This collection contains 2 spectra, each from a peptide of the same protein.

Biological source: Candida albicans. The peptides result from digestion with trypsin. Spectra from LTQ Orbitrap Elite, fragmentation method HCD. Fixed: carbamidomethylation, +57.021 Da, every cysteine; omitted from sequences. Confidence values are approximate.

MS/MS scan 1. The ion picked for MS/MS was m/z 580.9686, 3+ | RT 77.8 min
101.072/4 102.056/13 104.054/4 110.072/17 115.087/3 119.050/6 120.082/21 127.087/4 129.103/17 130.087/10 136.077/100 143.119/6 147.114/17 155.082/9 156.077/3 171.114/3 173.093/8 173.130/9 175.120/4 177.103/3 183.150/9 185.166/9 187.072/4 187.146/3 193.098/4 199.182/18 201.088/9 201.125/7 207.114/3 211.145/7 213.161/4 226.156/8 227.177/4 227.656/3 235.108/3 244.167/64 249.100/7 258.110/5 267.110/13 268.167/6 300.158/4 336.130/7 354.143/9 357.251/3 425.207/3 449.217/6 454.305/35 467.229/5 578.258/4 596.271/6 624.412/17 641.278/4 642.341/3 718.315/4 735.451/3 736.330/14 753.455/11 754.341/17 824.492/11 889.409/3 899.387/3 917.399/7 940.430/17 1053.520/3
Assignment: EHSIETGYAEGIPLPK
Conf.: near certain, 99%
Assigned peaks:
a1: 102.056
imm(H): 110.072
y1-H2O: 129.103
y1-NH3: 130.087
imm(Y): 136.077
internal GI-CO: 143.119
y1: 147.114
internal GI: 171.114
internal AE-CO: 173.093
internal SI-CO: 173.130
internal IP-CO: 183.150
internal EG: 187.072
internal AE: 201.088
internal SI: 201.125
internal YA-CO: 207.114
internal IP: 211.145
y2-H2O: 226.156
y4++: 227.656
internal YA: 235.108
y2: 244.167
b2-H2O: 249.100
internal AEG: 258.110
b2: 267.110
internal GIP: 268.167
internal EGI: 300.158
b3-H2O: 336.130
b3: 354.143
y3: 357.251
b4-H2O: 449.217
y4: 454.305
b4: 467.229
b5-H2O: 578.258
b5: 596.271
y6: 624.412
y7-H2O: 735.451
b7-H2O: 736.330
y7: 753.455
b7: 754.341
y8: 824.492
a8: 889.409
b8-H2O: 899.387
b8: 917.399

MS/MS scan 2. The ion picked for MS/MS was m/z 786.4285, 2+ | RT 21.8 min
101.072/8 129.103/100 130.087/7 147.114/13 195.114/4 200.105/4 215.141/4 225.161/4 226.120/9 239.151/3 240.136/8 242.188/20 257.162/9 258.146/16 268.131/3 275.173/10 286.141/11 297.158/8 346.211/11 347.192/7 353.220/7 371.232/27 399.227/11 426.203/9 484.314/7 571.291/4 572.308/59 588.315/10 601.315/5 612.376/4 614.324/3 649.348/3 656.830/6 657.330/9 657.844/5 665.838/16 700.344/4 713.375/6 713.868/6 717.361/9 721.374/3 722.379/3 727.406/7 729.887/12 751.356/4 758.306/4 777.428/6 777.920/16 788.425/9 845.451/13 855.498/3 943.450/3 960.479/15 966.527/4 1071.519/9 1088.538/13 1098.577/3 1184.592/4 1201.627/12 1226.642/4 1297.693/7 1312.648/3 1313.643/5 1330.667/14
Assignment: LKELQDKENQAQK
Conf.: near certain, 99%
Assigned peaks:
imm(Q): 101.072
y1-H2O: 129.103
y1-NH3: 130.087
y1: 147.114
internal QA: 200.105
b2-NH3: 225.161
b2: 242.188
y2-H2O: 257.162
y2-NH3: 258.146
y2: 275.173
y3: 346.211
b3-H2O: 353.220
b3: 371.232
b4: 484.314
y5-NH3: 571.291
y5: 588.315
y10++: 601.315
b5: 612.376
b11++: 649.348
y11-H2O++: 656.830
y11-NH3++: 657.330
y11++: 665.838
b12++: 713.375
y6: 717.361
y12-NH3++: 721.374
b6: 727.406
y12++: 729.887
p-H2O++: 777.428
p-NH3++: 777.920
y7: 845.451
b7: 855.498
y8-NH3: 943.450
y8: 960.479
b8-H2O: 966.527
y9-NH3: 1071.519
y9: 1088.538
b9: 1098.577
y10-NH3: 1184.592
y10: 1201.627
b10: 1226.642
b11: 1297.693
y11-H2O: 1312.648
y11-NH3: 1313.643
y11: 1330.667

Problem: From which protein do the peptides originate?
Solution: Mitochondrial 37S ribosomal protein PET123 (CAALFM_C600550WA, Q59NG6).

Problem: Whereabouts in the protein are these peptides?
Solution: EHSIETGYAEGIPLPK (37-52), LKELQDKENQAQK (189-201).

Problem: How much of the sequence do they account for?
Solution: Together they cover 29 out of 301 residues (10%).